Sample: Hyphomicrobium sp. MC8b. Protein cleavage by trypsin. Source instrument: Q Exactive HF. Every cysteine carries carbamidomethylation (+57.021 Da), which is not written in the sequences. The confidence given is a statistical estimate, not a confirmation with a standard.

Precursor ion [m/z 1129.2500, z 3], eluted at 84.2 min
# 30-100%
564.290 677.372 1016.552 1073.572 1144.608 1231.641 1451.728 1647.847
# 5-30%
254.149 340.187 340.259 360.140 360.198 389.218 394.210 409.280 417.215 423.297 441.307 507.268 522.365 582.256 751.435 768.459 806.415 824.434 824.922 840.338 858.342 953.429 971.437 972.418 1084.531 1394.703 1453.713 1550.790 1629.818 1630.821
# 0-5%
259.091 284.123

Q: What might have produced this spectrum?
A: LILTVNNPEGGSATEEIPVGYSAGPLEIGFNAR
Match confidence: 99%

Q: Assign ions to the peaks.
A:
360.198: y3
507.268: y4
564.290: y5
677.372: y6
806.415: y7
1016.552: y9
1073.572: y10
1144.608: y11
1231.641: y12
1394.703: y13
1451.728: y14
1550.790: y15
1647.847: y16
824.434: y16(2+)
340.259: b3
441.307: b4
768.459: b7
1630.821: y16-NH3
423.297: b4-H2O
522.365: b5-H2O
751.435: b7-NH3
254.149: int PVG
259.091: int EE
284.123: int PEG
340.187: int EIP
360.140: int TEE
417.215: int PVGY

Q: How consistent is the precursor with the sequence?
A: theoretical_mz=1129.2473; error=+2.4 ppm.

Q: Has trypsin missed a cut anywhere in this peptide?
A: Zero missed sites.